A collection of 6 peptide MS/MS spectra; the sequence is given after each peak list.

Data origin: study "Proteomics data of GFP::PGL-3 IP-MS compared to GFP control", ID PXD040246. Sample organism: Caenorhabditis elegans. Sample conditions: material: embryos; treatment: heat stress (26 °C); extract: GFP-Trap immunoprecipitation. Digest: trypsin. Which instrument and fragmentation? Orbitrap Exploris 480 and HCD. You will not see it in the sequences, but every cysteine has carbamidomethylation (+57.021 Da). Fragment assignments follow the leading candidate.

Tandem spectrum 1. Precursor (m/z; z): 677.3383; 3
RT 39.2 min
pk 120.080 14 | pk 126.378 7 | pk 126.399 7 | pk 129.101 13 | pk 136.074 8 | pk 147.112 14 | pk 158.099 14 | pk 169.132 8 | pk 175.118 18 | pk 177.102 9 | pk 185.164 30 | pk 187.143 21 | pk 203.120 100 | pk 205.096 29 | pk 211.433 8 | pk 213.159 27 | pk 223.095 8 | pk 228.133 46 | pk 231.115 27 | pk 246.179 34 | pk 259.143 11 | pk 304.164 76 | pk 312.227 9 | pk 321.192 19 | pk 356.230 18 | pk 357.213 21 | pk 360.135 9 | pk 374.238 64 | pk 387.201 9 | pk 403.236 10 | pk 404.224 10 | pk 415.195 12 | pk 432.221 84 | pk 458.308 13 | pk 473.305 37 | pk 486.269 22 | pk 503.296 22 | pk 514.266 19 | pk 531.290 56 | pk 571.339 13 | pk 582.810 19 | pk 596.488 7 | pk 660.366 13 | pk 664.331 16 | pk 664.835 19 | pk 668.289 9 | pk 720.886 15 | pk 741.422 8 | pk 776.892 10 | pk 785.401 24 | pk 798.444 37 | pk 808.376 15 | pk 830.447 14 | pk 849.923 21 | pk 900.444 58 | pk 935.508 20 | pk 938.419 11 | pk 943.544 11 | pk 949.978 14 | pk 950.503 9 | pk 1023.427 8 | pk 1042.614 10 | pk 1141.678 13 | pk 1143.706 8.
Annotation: y1 (175.118), y4 (458.308), y7 (741.422), y8 (798.444), y9 (935.508), y11++ (582.810), y12++ (664.331), y13++ (720.886), y14++ (785.401), y15++ (849.923), y16++ (900.444), y17++ (949.978), b2 (231.115), y14-NH3++ (776.892), a2 (203.120), a3 (304.164), imm(Y) (136.074), y12++ 13C (664.835)
What it could be:
- MVTEELYTQHGPADLAVR (99%)

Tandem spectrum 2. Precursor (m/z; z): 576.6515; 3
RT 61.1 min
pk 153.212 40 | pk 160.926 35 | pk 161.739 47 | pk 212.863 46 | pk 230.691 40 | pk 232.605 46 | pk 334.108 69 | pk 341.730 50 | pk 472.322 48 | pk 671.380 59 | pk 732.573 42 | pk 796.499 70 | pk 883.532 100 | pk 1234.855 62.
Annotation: y4 (472.322), y6++ (341.730), y8 (796.499), y9 (883.532), b3 (334.108)
What it could be:
- SDMVLEGISGGPLLALR (90%)

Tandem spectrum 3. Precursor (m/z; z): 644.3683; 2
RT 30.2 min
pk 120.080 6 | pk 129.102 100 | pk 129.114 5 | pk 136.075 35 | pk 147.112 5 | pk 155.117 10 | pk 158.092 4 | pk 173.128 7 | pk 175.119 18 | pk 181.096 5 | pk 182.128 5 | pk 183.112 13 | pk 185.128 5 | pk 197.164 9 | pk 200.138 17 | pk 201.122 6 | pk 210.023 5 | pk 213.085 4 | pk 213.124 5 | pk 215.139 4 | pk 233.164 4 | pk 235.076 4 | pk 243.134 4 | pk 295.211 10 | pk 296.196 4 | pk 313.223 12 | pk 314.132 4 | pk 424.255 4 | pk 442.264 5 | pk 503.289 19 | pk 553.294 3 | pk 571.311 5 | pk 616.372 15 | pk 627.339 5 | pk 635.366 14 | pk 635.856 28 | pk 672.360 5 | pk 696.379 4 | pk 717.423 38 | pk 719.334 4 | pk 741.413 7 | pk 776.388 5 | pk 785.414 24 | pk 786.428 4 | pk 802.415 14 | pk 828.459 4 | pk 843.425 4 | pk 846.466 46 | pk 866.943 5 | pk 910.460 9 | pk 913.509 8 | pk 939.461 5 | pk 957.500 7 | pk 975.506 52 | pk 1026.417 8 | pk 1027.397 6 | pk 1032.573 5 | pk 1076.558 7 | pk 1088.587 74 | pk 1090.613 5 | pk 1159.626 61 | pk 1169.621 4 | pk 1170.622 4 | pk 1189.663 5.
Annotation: y1 (175.119), y4 (503.289), y5 (616.372), y6 (717.423), y7 (846.466), y8 (975.506), y9 (1088.587), y10 (1159.626), b2 (200.138), b3 (313.223), b4 (442.264), b5 (571.311), b6 (672.360), y1-NH3 (158.092), y7-H2O (828.459), y8-H2O (957.500), b2-H2O (182.128), b2-NH3 (183.112), b3-H2O (295.211), b3-NH3 (296.196), b4-H2O (424.255), b5-H2O (553.294), precursor-H2O++ (635.366), precursor-NH3++ (635.856), int(IS-CO) (173.128), int(AL) (185.128), int(IS) (201.122), int(TI) (215.139), int(LE) (243.134), imm(R) (129.114)
What it could be:
- KALEETISQLR (99%)

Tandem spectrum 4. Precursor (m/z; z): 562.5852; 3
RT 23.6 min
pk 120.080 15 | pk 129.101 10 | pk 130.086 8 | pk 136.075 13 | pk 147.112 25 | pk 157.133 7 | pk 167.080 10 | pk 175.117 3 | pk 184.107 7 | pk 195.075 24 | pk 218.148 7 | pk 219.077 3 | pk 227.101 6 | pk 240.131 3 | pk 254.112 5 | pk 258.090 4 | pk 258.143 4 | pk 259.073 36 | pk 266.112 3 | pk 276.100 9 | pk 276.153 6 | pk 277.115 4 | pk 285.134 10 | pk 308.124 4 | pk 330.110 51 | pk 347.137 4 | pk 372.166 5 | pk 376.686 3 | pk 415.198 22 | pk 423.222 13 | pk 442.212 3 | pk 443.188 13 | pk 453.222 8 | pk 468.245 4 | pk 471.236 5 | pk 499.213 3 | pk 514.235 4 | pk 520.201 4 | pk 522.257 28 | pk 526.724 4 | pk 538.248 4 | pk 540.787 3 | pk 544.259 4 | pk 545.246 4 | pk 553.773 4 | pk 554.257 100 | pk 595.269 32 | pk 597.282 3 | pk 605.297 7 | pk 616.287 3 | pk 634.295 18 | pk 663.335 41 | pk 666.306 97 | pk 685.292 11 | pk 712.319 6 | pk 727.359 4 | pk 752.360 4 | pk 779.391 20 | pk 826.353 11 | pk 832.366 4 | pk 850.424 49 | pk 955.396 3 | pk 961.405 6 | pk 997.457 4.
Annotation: y1 (147.112), y2 (218.148), y4 (468.245), y5 (597.282), y6 (712.319), y7 (826.353), y8 (955.396), y9++ (526.724), b2 (285.134), b3 (372.166), b4 (471.236), b5 (634.295), y1-H2O (129.101), y1-NH3 (130.086), b4-H2O (453.222), b5-H2O (616.287), imm(F) (120.080), imm(Y) (136.075)
What it could be:
- FHSVYPENDESYAK (99%)

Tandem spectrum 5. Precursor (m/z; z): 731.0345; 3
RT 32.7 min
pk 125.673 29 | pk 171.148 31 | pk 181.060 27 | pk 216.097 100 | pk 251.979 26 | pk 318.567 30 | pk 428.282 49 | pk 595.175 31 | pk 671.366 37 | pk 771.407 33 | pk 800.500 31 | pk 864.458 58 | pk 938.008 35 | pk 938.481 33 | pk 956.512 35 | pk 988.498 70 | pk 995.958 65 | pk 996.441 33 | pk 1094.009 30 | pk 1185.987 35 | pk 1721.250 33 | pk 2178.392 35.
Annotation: y4 (428.282), y7 (671.366), y15++ (771.407), y17++ (864.458), y19++ (988.498), b2 (216.097)
What it could be:
- SQTM[Oxidation]SVLSEDKQGLGADAPIK (90%)

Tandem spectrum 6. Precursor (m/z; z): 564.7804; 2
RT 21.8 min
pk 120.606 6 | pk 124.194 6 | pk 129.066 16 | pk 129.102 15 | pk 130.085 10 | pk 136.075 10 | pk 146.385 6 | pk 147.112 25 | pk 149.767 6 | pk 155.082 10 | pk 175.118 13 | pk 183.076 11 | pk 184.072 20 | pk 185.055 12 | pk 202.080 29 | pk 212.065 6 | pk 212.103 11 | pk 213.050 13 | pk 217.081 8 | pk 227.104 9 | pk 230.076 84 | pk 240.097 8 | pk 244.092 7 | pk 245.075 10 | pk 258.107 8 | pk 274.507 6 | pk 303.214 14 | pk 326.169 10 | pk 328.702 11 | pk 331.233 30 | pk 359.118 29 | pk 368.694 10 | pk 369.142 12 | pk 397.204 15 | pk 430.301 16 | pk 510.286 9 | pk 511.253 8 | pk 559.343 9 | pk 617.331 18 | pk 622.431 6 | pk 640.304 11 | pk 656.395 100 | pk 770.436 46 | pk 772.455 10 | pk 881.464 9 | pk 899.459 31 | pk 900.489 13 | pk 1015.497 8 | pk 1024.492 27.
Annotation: y1 (147.112), y3 (331.233), y4 (430.301), y5 (559.343), y6 (656.395), y6++ (328.702), y7 (770.436), b2 (230.076), b3 (359.118), y1-H2O (129.102), y1-NH3 (130.085), y8-H2O (881.464), b2-H2O (212.065), b2-NH3 (213.050), a2 (202.080), int(NP) (212.103), int(DE-CO) (217.081), int(PE) (227.104), int(EN) (244.092), int(DE) (245.075), int(PEV) (326.169), int(PEVA) (397.204)
What it could be:
- NDENPEVALK (99%)